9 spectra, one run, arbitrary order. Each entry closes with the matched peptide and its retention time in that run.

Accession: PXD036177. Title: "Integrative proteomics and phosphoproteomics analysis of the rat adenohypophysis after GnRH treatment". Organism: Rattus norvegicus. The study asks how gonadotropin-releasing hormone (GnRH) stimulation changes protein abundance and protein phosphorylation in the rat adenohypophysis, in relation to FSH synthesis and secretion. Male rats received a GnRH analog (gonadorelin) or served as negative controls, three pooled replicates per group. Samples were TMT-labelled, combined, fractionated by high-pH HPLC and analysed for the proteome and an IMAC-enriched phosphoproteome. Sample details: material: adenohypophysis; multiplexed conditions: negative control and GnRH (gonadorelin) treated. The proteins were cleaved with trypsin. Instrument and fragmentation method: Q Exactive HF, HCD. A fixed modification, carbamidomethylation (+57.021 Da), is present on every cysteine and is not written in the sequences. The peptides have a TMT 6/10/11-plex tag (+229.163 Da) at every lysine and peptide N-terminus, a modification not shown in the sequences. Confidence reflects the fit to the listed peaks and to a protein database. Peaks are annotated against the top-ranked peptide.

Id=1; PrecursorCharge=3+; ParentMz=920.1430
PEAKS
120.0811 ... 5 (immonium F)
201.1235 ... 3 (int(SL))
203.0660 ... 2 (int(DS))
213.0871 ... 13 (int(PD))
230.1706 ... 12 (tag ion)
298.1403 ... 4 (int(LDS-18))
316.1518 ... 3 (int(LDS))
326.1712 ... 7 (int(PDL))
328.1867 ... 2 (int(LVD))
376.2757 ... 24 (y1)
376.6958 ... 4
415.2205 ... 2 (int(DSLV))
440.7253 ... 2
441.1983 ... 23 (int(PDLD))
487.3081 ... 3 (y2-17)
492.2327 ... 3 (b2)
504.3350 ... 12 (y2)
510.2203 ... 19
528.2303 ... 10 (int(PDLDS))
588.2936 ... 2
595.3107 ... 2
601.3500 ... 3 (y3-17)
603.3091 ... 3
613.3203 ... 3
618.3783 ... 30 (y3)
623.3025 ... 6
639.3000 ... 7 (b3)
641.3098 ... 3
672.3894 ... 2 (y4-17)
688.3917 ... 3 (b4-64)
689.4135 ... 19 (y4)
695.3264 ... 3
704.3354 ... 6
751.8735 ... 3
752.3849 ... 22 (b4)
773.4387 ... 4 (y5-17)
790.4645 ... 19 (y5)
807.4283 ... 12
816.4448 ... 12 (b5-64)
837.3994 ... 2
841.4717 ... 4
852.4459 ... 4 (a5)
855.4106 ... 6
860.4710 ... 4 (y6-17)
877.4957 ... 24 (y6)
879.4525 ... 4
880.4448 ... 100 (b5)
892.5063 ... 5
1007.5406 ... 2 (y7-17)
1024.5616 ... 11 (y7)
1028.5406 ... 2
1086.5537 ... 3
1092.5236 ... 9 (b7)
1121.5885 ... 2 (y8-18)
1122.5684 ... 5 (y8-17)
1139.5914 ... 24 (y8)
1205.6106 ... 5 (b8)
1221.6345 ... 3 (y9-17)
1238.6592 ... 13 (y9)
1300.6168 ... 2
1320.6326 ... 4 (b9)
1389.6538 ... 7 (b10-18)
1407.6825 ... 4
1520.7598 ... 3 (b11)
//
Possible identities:
* DM[+15.9949]FLQPDLDSLVDFSTANQK, confident
RT (min): 51.6

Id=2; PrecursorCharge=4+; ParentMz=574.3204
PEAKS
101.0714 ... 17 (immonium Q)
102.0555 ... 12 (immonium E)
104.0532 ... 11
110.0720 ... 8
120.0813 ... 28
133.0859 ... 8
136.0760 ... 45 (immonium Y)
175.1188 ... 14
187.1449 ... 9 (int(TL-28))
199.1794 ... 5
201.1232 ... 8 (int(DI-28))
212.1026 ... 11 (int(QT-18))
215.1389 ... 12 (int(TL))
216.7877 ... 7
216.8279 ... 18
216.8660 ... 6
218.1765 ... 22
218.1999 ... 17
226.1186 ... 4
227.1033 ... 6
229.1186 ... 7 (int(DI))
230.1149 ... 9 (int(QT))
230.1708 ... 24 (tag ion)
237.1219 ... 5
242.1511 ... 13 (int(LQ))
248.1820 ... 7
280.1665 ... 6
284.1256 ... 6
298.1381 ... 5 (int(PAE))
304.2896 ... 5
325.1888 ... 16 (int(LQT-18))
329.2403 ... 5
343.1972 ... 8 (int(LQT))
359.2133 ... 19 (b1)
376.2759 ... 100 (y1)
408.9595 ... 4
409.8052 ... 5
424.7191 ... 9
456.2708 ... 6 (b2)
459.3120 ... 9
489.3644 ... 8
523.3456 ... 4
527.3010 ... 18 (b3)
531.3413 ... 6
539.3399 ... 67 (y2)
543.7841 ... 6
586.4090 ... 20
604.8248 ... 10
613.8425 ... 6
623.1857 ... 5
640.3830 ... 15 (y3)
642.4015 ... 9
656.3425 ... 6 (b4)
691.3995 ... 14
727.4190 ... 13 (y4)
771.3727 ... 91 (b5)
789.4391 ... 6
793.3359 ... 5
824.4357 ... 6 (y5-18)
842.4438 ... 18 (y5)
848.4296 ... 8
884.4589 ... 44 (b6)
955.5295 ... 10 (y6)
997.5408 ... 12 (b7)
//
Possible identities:
* EPAEDILQTLLDSTYK, confident
RT (min): 56.8

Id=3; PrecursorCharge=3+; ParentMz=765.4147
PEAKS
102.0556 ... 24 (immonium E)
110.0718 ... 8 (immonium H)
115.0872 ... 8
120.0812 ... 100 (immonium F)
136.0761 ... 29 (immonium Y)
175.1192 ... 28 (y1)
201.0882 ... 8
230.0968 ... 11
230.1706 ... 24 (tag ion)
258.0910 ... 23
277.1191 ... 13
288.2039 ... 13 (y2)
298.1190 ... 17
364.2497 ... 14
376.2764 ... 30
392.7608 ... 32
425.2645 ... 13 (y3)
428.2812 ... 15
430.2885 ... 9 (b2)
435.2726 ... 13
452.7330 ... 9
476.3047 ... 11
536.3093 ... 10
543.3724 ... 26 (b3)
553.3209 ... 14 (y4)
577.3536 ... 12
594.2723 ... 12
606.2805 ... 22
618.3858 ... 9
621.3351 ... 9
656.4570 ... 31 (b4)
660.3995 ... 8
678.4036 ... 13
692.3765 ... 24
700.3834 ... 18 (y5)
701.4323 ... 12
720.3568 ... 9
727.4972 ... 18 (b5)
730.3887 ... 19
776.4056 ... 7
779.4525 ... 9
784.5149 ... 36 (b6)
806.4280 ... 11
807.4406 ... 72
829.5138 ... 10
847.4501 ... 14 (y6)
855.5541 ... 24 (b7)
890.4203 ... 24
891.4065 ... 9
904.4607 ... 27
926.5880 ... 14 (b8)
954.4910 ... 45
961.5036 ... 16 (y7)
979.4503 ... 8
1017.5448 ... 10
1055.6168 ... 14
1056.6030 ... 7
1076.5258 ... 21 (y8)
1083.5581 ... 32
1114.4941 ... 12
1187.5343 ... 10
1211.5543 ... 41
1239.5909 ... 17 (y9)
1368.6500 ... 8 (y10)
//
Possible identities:
* SLLLAGAAEYDNFFQHLR, confident
RT (min): 52.7

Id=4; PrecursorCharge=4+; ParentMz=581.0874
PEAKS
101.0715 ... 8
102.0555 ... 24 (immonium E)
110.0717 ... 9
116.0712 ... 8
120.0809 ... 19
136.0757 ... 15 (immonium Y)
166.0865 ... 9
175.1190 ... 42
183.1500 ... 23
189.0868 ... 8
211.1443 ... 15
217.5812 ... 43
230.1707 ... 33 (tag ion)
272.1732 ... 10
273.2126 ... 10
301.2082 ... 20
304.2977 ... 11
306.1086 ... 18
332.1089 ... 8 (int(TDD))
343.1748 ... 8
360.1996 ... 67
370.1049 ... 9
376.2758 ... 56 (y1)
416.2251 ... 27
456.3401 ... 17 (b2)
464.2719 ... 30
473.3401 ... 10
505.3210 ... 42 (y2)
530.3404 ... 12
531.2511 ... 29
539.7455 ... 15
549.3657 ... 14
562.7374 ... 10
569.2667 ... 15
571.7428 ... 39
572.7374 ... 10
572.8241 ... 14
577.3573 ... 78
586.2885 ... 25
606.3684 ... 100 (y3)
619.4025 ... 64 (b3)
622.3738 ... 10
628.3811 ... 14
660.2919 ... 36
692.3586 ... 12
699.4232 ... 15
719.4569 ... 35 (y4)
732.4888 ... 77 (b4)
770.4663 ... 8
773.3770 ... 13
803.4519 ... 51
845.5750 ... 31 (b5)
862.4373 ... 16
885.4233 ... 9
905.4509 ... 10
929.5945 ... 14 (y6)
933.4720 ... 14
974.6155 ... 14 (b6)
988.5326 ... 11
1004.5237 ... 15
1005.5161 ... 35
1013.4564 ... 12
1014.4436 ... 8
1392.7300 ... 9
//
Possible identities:
* LLYLLESTDDPIITEK, confident
Likely co-fragmented peptide: AYIPEGQR [z=2] - y1 175.1190, y3 360.1996, b2 464.2719, b3 577.3573, b5 803.4519, b7 988.5326
RT (min): 56.2

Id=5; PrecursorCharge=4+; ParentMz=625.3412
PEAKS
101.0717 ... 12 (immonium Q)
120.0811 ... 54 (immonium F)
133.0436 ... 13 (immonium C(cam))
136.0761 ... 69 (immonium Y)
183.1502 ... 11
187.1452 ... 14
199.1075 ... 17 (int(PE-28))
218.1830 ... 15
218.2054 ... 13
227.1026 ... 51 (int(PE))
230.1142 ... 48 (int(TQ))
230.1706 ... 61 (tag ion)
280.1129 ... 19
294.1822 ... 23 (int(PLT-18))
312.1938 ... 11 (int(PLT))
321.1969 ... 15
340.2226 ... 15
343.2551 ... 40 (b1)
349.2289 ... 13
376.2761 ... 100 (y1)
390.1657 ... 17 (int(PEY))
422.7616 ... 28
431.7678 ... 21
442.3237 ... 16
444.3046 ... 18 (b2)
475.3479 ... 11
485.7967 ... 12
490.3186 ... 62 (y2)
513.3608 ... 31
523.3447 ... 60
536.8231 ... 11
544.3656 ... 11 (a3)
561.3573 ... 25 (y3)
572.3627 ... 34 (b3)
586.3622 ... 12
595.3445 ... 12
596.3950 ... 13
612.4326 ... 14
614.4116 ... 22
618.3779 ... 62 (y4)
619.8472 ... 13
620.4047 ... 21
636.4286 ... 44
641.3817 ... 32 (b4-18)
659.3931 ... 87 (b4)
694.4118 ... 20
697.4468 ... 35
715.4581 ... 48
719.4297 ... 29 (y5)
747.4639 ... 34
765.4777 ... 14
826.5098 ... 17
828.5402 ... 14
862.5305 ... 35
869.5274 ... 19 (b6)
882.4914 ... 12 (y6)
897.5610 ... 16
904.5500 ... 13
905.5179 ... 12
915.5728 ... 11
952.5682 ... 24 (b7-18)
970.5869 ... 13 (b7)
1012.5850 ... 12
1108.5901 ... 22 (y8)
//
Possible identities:
* ITQSPLTICFPEYTGANK, confident
RT (min): 48.5

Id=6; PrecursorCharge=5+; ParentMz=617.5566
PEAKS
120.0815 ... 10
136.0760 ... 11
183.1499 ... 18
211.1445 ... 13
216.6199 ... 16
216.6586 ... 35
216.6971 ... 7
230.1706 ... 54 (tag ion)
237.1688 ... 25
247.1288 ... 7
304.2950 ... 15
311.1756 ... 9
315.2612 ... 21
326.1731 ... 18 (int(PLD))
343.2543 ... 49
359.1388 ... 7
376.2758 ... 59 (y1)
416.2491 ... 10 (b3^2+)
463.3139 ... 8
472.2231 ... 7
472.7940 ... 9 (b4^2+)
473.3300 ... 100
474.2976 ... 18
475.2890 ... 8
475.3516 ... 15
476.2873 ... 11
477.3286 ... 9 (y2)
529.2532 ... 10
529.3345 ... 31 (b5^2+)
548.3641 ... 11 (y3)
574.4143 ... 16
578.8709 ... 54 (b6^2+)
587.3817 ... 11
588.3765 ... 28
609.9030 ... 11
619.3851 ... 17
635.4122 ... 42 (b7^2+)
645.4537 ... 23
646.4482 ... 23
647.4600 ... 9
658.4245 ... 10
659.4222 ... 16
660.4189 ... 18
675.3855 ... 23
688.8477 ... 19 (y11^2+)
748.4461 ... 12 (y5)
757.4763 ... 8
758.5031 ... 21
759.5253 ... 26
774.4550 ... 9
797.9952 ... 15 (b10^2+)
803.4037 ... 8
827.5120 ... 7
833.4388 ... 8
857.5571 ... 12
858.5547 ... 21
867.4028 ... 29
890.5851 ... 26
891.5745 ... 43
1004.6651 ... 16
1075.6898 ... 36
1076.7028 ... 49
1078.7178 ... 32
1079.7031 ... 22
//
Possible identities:
* EKDILVLPLDLTDTSSHEAATK, confident
RT (min): 47.7

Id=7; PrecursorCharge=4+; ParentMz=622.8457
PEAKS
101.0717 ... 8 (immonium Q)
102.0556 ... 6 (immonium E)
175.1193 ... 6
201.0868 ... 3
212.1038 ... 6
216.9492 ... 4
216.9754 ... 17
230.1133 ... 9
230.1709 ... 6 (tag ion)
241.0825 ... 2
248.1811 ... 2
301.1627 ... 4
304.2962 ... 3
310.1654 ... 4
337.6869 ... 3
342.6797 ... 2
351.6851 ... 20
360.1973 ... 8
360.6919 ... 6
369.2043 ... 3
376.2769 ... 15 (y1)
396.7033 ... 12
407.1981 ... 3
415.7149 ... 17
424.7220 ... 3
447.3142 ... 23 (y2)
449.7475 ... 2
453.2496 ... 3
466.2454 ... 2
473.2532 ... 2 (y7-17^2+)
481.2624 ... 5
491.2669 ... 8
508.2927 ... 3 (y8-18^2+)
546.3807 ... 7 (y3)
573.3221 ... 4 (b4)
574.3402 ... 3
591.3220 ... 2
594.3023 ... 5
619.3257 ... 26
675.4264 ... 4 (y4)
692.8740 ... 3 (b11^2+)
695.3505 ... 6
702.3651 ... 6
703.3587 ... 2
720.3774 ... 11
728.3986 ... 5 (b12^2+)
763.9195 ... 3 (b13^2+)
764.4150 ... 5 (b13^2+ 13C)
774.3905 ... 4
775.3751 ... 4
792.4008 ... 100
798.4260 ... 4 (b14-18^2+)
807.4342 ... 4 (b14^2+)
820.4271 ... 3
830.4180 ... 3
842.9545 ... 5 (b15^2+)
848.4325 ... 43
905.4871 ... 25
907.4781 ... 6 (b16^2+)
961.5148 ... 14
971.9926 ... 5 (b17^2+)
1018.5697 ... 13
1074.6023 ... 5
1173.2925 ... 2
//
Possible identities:
* SQGAIQGRPPYAASAEEVAK, confident
Likely co-fragmented peptide: SSSQTQILPTQYQR [z=3] - y1 175.1193, y3 466.2454, b3 491.2669, y4 594.3023, b4 619.3257, y5 695.3505, b5 720.3774, y6 792.4008, b6 848.4325, y7 905.4871, b7 961.5148, y8 1018.5697, b8 1074.6023
RT (min): 29.0

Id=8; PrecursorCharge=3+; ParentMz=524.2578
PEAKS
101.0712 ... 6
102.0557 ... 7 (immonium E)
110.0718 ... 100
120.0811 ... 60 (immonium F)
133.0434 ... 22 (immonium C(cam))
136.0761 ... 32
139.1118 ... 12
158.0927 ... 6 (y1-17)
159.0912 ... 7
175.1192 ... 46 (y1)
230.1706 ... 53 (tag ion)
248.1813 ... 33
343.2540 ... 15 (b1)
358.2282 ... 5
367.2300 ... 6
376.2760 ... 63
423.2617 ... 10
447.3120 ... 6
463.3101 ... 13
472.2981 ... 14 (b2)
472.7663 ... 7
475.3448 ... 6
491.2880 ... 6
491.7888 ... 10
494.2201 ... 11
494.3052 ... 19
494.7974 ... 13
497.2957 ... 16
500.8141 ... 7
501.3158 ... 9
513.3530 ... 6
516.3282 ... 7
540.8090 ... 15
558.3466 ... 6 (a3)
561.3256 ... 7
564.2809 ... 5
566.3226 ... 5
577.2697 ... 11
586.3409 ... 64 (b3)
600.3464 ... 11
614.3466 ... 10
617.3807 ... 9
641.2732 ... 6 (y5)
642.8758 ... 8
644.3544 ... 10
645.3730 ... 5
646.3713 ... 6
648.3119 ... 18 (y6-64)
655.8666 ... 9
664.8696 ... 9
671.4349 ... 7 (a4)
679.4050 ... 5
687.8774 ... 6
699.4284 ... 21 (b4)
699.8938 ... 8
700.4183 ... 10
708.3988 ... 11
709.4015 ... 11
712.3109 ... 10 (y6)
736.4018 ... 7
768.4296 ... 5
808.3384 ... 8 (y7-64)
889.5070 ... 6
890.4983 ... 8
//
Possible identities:
* IENLCAM[+15.9949]GFDR, confident
RT (min): 37.3

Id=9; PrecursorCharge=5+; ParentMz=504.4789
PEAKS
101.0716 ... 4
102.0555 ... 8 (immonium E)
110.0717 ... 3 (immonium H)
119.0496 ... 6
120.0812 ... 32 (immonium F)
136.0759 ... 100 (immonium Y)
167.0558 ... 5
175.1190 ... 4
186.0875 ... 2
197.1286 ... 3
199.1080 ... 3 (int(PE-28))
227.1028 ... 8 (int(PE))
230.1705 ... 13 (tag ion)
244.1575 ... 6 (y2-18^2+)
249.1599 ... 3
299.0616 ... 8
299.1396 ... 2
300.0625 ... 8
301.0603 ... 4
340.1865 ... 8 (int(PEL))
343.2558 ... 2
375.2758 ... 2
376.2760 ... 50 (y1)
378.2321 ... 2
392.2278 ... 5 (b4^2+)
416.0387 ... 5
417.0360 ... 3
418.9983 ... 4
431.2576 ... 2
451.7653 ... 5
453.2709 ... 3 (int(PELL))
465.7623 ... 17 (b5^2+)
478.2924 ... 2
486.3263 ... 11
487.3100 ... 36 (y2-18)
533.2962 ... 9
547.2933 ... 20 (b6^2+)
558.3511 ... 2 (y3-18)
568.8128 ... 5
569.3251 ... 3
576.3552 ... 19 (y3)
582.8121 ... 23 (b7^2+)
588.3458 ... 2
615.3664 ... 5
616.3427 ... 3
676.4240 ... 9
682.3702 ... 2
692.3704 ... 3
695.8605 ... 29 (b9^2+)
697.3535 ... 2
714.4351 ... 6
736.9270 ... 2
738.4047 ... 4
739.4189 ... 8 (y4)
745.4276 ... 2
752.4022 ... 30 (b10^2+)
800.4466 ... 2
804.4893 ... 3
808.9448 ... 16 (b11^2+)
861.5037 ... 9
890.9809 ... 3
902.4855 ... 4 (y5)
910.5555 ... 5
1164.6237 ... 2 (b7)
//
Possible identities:
* RHPYFYAPELLYYAEK, confident
RT (min): 46.5